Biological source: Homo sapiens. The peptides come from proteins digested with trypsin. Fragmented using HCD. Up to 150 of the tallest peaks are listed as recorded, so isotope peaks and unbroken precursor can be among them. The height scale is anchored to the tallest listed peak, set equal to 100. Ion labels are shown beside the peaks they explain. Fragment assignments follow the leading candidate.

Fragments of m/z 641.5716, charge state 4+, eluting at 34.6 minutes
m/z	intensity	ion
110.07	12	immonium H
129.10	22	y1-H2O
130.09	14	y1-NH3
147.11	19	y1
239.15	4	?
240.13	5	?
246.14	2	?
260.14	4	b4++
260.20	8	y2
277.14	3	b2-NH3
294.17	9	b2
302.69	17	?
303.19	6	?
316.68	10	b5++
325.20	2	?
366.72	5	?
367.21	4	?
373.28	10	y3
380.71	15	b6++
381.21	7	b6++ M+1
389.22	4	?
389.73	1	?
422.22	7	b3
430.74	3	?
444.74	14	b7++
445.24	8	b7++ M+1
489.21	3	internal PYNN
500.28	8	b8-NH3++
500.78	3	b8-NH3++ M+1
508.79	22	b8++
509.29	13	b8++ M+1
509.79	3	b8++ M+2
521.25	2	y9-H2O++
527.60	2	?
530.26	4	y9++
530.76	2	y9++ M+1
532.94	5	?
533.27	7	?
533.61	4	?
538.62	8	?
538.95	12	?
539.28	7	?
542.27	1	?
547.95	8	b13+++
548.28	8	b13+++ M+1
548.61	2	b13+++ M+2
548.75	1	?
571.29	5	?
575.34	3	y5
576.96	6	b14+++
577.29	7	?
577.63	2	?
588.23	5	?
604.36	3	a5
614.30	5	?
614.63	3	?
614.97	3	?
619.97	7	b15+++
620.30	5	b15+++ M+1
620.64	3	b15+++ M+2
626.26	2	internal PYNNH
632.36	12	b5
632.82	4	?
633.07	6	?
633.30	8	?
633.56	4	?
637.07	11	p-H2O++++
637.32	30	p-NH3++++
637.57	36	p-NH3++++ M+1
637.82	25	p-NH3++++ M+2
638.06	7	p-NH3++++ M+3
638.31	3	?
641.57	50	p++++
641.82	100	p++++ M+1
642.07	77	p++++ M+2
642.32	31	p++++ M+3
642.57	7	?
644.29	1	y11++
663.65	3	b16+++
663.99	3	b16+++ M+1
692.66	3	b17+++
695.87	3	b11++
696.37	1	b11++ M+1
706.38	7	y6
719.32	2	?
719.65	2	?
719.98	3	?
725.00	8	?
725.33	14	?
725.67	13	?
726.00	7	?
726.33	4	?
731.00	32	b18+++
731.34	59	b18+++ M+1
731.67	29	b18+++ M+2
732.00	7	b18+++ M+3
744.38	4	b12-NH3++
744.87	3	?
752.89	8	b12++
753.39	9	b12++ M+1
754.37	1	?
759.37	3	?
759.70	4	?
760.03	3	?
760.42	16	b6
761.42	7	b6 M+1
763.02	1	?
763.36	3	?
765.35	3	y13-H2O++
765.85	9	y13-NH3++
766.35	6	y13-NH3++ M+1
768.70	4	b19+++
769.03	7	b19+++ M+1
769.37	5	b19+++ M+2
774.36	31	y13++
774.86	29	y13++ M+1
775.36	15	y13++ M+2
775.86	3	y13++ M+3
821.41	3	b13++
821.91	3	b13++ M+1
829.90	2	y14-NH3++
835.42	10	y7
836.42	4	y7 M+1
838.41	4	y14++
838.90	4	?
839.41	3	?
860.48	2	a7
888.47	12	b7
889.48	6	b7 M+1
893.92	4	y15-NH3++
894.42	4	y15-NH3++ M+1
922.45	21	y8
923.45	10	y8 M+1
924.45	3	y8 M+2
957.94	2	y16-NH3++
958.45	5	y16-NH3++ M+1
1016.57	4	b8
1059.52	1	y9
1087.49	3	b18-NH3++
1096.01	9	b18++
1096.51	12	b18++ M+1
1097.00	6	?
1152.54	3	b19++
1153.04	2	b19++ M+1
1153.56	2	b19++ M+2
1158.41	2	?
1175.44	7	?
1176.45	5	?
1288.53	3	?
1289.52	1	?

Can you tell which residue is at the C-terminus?
K = lysine.

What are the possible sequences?
HRQPLQQKPYNNHSEMSDLLK (confidence 0.99)

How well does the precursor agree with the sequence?
m/z (calc) = 641.5763; error = -7.3 ppm.

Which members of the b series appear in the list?
b2, b3, b4, b5, b6, b7, b8, b11, b12, b13, b14, b15, b16, b17, b18 and b19.

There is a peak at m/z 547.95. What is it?
The peak at m/z 547.95 is b13+++: the first 13 residues (HRQPLQQKPYNNH), charge 3+.